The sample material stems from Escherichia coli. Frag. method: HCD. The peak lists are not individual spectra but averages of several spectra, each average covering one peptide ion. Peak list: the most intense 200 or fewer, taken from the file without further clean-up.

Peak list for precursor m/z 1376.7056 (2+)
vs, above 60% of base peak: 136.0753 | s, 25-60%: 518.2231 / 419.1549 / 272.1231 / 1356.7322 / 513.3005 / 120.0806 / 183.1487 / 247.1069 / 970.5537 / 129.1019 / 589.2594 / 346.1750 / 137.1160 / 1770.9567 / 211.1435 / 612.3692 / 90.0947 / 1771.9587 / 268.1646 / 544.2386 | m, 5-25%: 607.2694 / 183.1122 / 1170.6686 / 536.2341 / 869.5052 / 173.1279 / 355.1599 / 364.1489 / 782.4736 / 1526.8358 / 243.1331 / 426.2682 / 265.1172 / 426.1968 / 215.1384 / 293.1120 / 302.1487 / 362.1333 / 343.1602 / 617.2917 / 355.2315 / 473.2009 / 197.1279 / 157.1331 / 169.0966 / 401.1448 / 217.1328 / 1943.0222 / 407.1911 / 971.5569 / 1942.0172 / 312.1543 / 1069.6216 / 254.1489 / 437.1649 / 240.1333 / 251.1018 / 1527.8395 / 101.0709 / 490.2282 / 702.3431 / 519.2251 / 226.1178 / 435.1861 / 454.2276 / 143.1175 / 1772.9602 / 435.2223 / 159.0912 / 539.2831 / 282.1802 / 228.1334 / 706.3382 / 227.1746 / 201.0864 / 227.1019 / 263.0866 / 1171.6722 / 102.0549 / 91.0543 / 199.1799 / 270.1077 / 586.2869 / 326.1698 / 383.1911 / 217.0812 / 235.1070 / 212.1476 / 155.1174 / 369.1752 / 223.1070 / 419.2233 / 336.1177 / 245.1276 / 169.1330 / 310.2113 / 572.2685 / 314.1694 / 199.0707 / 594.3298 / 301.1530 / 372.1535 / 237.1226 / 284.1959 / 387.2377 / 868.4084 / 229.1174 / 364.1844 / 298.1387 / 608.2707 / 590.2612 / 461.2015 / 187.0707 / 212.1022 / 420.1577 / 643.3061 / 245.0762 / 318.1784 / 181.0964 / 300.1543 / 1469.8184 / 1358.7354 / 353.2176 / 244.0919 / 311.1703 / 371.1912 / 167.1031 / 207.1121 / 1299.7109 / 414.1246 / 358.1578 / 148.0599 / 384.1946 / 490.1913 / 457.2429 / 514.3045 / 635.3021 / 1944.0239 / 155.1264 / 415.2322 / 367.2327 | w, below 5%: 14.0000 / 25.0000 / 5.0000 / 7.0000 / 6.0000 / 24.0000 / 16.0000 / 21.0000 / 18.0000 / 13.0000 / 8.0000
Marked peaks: 272.1231 -> b3 +VGD | 435.1861 -> b4 +Y | 536.2341 -> b5 +T | 635.3021 -> b6 +V | 706.3382 -> b7 +A | 518.2231 -> b5-H2O | 617.2917 -> b6-H2O | 129.1019 -> a2 | 407.1911 -> a4 | 102.0549 -> Imm-E | 120.0806 -> Imm-F | 136.0753 -> Imm-Y | 519.2251 -> b5-H2O isotope
Candidates:
- VGDYTVAIGN[Deamidated]PF[Deamidated]GLGETVTSGIVSALGR (40%)
- VGDYTVAIGNPF[Deamidated]GLGETVTSGIVSALGR[Deamidated] (20%)